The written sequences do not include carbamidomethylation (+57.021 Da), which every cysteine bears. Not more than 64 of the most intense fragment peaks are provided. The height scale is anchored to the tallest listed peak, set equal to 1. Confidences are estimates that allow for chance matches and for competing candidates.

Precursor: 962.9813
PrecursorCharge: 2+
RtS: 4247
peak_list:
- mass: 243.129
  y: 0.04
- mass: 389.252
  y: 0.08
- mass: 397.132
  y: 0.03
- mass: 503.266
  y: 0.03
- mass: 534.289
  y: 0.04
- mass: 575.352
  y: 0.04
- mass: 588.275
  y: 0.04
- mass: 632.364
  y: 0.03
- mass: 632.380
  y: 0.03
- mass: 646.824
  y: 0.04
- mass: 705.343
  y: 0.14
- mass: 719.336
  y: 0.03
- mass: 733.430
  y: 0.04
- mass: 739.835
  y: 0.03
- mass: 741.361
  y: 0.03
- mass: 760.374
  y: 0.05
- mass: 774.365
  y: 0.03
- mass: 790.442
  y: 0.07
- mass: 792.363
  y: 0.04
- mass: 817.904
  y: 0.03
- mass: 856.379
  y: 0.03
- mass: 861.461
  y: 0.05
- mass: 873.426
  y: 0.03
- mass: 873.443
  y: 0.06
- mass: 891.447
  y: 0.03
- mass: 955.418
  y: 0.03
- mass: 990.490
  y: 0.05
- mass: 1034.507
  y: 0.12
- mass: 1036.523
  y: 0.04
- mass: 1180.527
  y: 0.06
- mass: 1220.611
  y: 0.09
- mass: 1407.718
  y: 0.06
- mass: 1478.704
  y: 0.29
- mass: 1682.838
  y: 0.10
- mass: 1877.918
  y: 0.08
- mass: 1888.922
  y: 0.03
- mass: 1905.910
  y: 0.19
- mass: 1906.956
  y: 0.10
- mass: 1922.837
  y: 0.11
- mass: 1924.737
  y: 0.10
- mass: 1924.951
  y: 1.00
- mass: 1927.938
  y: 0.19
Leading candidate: LEFSEVSVDEGTGSVTIR 0.99
Calculated mass: 1923.9426 Da
Precursor error: +2.9 ppm
Bonds covered: 9 of 17
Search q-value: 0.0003
Measured neutral mass: 1923.948 Da
Order not shown by the fragments: L1-E2, F3-V6, D9-E10, S14-V15, T16-R18
Assignments: {"243.13": "b2", "389.25": "y3", "575.35": "y5", "588.28": "b5-H2O", "632.38": "y6", "705.34": "b6", "733.43": "y7", "774.37": "b7-H2O", "790.44": "y8", "792.36": "b7", "873.44": "b8-H2O", "891.45": "b8", "1034.51": "y10", "1220.61": "y12", "1682.84": "y16", "1924.95": "precursor"}

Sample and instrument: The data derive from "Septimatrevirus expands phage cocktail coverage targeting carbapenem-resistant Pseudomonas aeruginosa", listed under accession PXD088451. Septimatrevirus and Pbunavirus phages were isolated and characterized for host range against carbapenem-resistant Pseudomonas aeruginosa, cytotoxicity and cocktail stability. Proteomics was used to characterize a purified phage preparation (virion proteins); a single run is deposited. Proteins were cut into peptides with trypsin. Tandem mass spectra were obtained on timsTOF HT.